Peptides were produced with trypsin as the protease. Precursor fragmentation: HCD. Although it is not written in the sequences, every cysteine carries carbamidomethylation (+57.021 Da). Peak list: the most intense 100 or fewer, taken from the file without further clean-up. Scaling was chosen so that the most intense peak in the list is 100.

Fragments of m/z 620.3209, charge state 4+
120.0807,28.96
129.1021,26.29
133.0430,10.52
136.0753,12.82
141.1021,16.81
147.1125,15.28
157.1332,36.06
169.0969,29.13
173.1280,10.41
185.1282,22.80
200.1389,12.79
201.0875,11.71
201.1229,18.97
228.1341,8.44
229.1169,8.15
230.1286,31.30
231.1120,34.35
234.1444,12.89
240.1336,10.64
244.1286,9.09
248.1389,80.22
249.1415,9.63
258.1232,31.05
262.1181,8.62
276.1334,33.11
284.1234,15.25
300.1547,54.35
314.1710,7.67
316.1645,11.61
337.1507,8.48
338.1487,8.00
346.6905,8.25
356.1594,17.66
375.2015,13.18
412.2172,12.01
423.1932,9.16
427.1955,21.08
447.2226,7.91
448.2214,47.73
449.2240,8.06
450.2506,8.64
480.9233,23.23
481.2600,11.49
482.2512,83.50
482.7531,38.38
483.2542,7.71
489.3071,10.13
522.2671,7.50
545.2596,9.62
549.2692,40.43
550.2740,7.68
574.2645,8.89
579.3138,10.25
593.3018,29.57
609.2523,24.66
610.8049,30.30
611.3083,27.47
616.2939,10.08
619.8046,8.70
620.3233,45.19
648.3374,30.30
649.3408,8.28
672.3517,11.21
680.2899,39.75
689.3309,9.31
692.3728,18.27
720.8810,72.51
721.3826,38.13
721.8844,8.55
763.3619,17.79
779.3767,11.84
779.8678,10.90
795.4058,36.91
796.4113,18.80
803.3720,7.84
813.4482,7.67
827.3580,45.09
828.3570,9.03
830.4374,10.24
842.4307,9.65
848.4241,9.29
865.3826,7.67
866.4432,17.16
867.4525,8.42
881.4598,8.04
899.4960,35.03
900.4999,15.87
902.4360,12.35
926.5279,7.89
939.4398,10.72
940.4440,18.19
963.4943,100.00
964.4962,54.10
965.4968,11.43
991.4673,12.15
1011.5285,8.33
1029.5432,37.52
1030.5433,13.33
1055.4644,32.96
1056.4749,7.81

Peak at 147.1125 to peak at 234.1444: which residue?
The peaks are 87.0319 apart, matching serine (S) with residue mass 87.0320.

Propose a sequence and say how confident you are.
* EHVGVAVSCVPADKPLDDELLSK (almost certain, 98%)

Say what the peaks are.
129.1021 [y1-H2O]; 133.0430 [imm(C(cam))]; 147.1125 [y1]; 234.1444 [y2]; 346.6905 [b7(2+)]; 423.1932 [b4]; 480.9233 [y13(3+)]; 481.2600 [y13(3+) 13C]; 522.2671 [b5]; 579.3138 [y10(2+)]; 593.3018 [b6]; 672.3517 [y12(2+)]; 692.3728 [b7]; 720.8810 [y13(2+)]; 721.3826 [y13(2+) 13C]; 721.8844 [y13(2+) 13C2]; 830.4374 [b16(2+)]; 939.4398 [b9]; 1011.5285 [y9-H2O]; 1029.5432 [y9]; 1030.5433 [y9 13C]